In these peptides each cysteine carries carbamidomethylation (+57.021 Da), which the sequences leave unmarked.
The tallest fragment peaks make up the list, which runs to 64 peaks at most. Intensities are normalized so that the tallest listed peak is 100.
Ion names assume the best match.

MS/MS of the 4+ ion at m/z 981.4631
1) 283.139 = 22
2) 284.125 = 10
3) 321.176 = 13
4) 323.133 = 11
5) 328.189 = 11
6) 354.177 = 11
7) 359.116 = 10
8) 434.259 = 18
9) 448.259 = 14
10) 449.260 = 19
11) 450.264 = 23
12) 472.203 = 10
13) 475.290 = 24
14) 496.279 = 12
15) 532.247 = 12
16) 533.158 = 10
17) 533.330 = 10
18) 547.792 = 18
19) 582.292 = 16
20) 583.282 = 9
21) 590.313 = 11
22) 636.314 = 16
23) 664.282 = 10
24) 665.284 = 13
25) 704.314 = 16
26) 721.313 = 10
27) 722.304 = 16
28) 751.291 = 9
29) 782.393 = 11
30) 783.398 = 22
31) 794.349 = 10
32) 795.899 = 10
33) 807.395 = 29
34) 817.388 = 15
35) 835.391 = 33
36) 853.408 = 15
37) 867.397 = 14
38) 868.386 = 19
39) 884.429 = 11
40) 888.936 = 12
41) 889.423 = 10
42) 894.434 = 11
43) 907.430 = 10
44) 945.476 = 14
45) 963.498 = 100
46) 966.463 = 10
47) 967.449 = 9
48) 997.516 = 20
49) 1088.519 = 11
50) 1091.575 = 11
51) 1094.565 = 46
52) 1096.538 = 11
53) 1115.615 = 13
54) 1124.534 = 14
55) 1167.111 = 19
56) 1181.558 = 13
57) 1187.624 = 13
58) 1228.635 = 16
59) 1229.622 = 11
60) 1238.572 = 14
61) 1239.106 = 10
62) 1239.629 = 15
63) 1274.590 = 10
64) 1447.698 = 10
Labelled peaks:
283.139	internal PNA
328.189	b3+
354.177	internal PNAA
475.290	y4+
582.292	internal PNAALD
590.313	y5+
704.314	b6+
795.899	y13++
853.408	y14++
867.397	b7+
888.936	y15++
963.498	y8+
966.463	b8+
1091.575	y9+
1124.534	y20++
1228.635	y10+
1238.572	y22++
1447.698	b13+
Rank 1: VVEFNDYVQPNAALDAGDLDAN(+0.98)SFQHQPYLDSQIK
Estimated probability: 80%
Alternatives: other 20%
Neutral mass: 3921.823 Da

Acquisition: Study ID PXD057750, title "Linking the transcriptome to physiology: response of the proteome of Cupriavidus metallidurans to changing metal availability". Organism: Cupriavidus metallidurans CH34. Conditions of this sample: medium: Tris-buffered mineral salt medium with sodium gluconate. Digestion: trypsin. Mass spectrometer: Orbitrap Exploris 480. Fragmentation method: HCD.